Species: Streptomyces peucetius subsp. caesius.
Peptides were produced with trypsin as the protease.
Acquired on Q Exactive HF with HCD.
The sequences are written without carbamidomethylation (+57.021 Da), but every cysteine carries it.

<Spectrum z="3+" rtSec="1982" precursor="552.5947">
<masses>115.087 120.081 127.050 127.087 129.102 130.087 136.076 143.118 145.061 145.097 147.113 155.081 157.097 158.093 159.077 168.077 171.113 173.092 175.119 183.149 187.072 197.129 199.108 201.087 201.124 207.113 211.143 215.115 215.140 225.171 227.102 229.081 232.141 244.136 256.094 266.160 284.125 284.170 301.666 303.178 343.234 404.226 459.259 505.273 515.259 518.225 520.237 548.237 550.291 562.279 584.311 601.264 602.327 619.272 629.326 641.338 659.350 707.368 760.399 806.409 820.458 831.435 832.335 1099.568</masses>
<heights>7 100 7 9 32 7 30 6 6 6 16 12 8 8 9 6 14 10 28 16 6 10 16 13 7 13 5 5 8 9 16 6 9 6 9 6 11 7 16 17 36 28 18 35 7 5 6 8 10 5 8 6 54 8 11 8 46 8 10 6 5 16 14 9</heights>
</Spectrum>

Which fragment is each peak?
120.081 imm(F)
127.050 int(SG-H2O)
127.087 int(GP-CO)
136.076 imm(Y)
145.061 int(SG)
145.097 int(TA-CO)
155.081 int(GP)
158.093 y1-NH3
159.077 int(AS)
171.113 a2
173.092 int(TA)
175.119 y1
187.072 int(EG)
199.108 b2
215.115 y2-NH3
227.102 int(PE)
232.141 y2
244.136 y5-H2O^2
284.125 int(PEG)
301.666 y6^2
303.178 y3
404.226 y4
505.273 y5
518.225 int(PEGYA)
520.237 a5
548.237 b5
584.311 y6-H2O
601.264 b6-H2O
602.327 y6
619.272 b6
641.338 y7-H2O
659.350 y7
806.409 y8

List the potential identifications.
TPEGYASGSFGPTTAGR (prob. 99%)

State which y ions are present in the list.
y1, y2, y3, y4, y5, y6, y7 and y8.

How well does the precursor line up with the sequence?
Theory gives m/z 552.5935; the error is then +2.1 ppm.

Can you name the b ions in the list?
b2, b5 and b6.

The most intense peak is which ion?
m/z 120.081, ion imm(F), the immonium ion of phenylalanine.